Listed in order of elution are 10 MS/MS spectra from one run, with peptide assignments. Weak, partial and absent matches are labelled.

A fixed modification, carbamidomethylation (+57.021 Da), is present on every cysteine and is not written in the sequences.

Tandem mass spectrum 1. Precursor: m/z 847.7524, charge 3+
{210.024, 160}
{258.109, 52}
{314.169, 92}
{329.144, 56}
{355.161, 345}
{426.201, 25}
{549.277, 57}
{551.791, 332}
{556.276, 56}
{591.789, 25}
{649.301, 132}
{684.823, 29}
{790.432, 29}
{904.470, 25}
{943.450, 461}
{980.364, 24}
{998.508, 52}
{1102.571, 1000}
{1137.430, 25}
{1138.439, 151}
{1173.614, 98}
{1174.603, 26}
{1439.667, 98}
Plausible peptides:
* AEQSAKAEQPAADAAPTNGALATTEK, 90%
Explained peaks:
* 258.109 = EQ internal
* 329.144 = b3
* 355.161 = EQP internal
* 426.201 = AEQP internal
* 549.277 = y5
* 551.791 = y11++
* 556.276 = b11++
* 591.789 = b12++
* 649.301 = b13++
* 684.823 = b14++
* 790.432 = y8
* 904.470 = y9
* 943.450 = b9
* 1102.571 = y11
* 1173.614 = y12
* 1439.667 = b15

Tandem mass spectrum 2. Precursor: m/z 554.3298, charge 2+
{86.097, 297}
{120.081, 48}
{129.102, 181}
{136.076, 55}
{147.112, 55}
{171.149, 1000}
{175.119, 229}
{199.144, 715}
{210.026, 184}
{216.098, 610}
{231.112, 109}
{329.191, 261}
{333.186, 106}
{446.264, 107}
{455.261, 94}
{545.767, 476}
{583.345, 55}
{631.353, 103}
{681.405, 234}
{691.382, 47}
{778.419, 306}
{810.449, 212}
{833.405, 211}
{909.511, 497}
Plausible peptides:
* VVVEGLQHVK, 90%
Explained peaks:
* 86.097 = imm(L/I)
* 129.102 = y1-H2O
* 147.112 = y1
* 171.149 = a2
* 199.144 = b2
* 455.261 = y8++
* 681.405 = y6
* 810.449 = y7
* 909.511 = y8

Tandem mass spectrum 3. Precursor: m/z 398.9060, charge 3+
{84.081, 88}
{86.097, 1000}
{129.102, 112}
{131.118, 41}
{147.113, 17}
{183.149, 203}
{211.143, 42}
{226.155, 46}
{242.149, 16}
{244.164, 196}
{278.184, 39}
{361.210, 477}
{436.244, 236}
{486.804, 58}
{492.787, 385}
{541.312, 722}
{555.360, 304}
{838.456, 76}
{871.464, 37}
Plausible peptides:
* IPLLRPCTPK, 99%
Explained peaks:
* 84.081 = imm(K-NH3)
* 86.097 = imm(L/I)
* 129.102 = y1-H2O
* 147.113 = y1
* 183.149 = a2
* 211.143 = b2
* 226.155 = y2-H2O
* 244.164 = y2
* 361.210 = y9+++
* 436.244 = y7++
* 492.787 = y8++
* 541.312 = y9++

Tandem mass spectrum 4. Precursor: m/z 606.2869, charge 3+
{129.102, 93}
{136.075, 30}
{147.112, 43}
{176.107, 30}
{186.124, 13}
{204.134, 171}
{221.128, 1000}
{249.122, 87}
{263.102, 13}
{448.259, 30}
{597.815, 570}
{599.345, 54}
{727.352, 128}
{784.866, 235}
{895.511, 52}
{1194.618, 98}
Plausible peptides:
* TFDGSDPSDFRQFLGK, 90%
Explained peaks:
* 129.102 = y1-H2O
* 147.112 = y1
* 186.124 = y2-H2O
* 204.134 = y2
* 221.128 = a2
* 249.122 = b2
* 263.102 = FD internal
* 448.259 = y7++
* 597.815 = y10++
* 727.352 = y13++
* 784.866 = y14++
* 895.511 = y7
* 1194.618 = y10

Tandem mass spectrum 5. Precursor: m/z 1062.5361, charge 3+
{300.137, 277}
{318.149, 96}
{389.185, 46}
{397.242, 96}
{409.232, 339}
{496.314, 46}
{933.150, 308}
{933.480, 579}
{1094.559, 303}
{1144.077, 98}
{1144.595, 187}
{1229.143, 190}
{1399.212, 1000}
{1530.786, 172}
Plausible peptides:
* VSMAPNEGLVGLVGTREEPLNLENAADHPR, 60%
Explained peaks:
* 300.137 = b3-H2O
* 318.149 = b3
* 389.185 = b4
* 409.232 = y3
* 1094.559 = y20++
* 1144.077 = y21++
* 1229.143 = y23++
* 1399.212 = y26++

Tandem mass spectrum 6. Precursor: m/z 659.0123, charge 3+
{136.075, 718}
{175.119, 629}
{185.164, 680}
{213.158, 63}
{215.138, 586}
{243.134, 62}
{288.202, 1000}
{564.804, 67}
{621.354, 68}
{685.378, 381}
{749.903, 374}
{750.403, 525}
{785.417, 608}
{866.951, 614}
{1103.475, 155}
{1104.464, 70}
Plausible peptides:
* ELYAEQLIQAGRIDAER, 90%
Explained peaks:
* 136.075 = imm(Y)
* 175.119 = y1
* 215.138 = a2
* 243.134 = b2
* 564.804 = y10++
* 621.354 = y11++
* 685.378 = y12++
* 749.903 = y13++
* 750.403 = y13++ iso1
* 785.417 = y14++
* 866.951 = y15++

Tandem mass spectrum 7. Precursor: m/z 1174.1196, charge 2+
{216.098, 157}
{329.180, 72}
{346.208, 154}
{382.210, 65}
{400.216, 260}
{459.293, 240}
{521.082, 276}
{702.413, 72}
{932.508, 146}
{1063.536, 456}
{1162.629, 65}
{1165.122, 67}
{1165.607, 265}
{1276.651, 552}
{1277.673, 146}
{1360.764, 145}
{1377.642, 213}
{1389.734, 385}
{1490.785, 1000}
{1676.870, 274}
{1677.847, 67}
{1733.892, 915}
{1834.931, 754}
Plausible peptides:
* LASQLTGWTLNVMTEKDIQAK, 99%
Explained peaks:
* 216.098 = SQ internal
* 329.180 = y3-NH3
* 346.208 = y3
* 382.210 = b4-H2O
* 400.216 = b4
* 459.293 = y4
* 702.413 = y6
* 932.508 = y8
* 1063.536 = y9
* 1162.629 = y10
* 1165.122 = parent-H2O++
* 1165.607 = parent-NH3++
* 1276.651 = y11
* 1389.734 = y12
* 1490.785 = y13
* 1676.870 = y14
* 1733.892 = y15
* 1834.931 = y16

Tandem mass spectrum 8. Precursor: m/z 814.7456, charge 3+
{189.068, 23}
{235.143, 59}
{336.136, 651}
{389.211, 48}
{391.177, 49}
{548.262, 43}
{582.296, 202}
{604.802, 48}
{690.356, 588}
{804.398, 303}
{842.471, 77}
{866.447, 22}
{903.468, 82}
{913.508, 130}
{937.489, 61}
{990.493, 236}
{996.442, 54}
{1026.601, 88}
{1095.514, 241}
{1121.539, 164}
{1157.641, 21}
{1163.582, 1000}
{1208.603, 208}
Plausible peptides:
* YVMDKIDMVLLMSVNPGFGGQK, 85%
Explained peaks:
* 235.143 = a2
* 389.211 = y4
* 548.262 = b9++
* 604.802 = b10++
* 690.356 = y7
* 804.398 = y8
* 903.468 = y9
* 990.493 = y10
* 996.442 = b8
* 1095.514 = b9
* 1121.539 = y11
* 1208.603 = b10

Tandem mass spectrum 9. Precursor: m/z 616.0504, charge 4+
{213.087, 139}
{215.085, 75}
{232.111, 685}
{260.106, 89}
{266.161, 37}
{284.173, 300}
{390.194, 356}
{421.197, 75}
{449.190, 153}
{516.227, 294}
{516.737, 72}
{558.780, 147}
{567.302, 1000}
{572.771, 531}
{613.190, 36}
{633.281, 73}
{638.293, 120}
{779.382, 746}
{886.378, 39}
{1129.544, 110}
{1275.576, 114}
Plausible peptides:
* CVADNSLDRLMLFFPDPWHK, 90%
Explained peaks:
* 213.087 = PD internal
* 232.111 = a2
* 260.106 = b2
* 266.161 = y2-H2O
* 284.173 = y2
* 390.194 = y6++
* 421.197 = PWH internal
* 516.227 = b9++
* 567.302 = y4
* 572.771 = b10++
* 638.293 = b11++
* 779.382 = y6
* 1275.576 = b11

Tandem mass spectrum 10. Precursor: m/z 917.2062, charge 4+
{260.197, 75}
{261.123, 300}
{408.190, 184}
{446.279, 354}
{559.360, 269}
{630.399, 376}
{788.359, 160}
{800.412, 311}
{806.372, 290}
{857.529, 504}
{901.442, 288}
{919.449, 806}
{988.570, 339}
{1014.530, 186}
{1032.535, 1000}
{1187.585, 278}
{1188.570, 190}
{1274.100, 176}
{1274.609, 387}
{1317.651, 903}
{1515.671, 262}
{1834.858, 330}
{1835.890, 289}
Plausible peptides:
* EAGKEQYLIPYFIAAHPGTTDEDMMNLALWLK, 90%
Explained peaks:
* 260.197 = y2
* 261.123 = PY internal
* 408.190 = PYF internal
* 446.279 = y3
* 559.360 = y4
* 630.399 = y5
* 788.359 = b7-H2O
* 806.372 = b7
* 857.529 = y7
* 901.442 = b8-H2O
* 919.449 = b8
* 988.570 = y8
* 1014.530 = b9-H2O
* 1032.535 = b9
* 1187.585 = y21++
* 1274.100 = b23++
* 1274.609 = b23++ iso1
* 1317.651 = y23++
* 1834.858 = y16

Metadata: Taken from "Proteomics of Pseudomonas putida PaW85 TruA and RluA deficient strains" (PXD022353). The material is from Pseudomonas putida KT2440. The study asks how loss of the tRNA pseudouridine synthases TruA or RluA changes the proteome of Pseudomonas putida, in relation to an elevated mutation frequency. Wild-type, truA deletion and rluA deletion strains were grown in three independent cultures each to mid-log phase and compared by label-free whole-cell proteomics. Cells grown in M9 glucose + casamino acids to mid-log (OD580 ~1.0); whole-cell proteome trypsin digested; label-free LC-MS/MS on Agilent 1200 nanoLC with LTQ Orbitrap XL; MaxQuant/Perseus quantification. Experimental condition: strain: PaW85 (KT2440 isogenic); material: whole cells; genotype: rluA deletion; medium: M9 glucose + casamino acids; time: mid-log phase. Peptides were generated by digestion with trypsin. Instrument: LTQ Orbitrap XL.